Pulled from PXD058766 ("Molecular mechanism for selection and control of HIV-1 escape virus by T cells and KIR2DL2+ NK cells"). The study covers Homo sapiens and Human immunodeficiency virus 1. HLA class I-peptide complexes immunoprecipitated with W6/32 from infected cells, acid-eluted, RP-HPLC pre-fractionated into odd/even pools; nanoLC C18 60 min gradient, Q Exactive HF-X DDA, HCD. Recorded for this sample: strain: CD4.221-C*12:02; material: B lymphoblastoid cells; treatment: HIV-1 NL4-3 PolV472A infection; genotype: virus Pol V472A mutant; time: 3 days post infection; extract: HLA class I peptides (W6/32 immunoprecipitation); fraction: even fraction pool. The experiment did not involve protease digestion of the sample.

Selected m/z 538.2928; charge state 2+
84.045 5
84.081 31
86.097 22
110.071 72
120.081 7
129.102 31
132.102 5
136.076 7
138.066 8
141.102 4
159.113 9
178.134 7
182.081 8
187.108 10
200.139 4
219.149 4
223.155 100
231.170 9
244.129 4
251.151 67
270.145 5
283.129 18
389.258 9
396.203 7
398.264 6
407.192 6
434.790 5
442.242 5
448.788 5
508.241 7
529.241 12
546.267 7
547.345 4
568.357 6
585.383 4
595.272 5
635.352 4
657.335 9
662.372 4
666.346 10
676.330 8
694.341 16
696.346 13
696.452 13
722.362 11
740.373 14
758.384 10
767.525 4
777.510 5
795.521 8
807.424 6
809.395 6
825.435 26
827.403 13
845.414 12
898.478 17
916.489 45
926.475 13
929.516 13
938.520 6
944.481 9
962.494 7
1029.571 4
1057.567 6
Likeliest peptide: HIYDKTSVL
Conf.: 99%
Mods: none
Chemical formula: C49H78N12O15
Precursor error: +0.1 ppm
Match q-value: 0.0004
Organism: Homo sapiens
Measured neutral mass: 1074.571 Da
Order taken from the database: none
Peak assignments:
| m/z | ion |
|---|---|
| 84.081 | immonium K-NH3 |
| 86.097 | immonium L/I |
| 110.071 | immonium H |
| 132.102 | y_1 |
| 136.076 | immonium Y |
| 159.113 | internal SV-CO |
| 187.108 | internal SV |
| 223.155 | a_2 |
| 231.170 | y_2 |
| 244.129 | internal DK |
| 251.151 | b_2 |
| 396.203 | b_3-H2O |
| 407.192 | internal YDK |
| 508.241 | internal YDKT |
| 529.241 | b_4 |
| 547.345 | y_5 |
| 657.335 | b_5 |
| 662.372 | y_6 |
| 740.373 | b_6-H2O |
| 758.384 | b_6 |
| 807.424 | y_7-H2O |
| 825.435 | y_7 |
| 827.403 | b_7-H2O |
| 845.414 | b_7 |
| 916.489 | a_8 |
| 926.475 | b_8-H2O |
| 938.520 | y_8 |
| 944.481 | b_8 |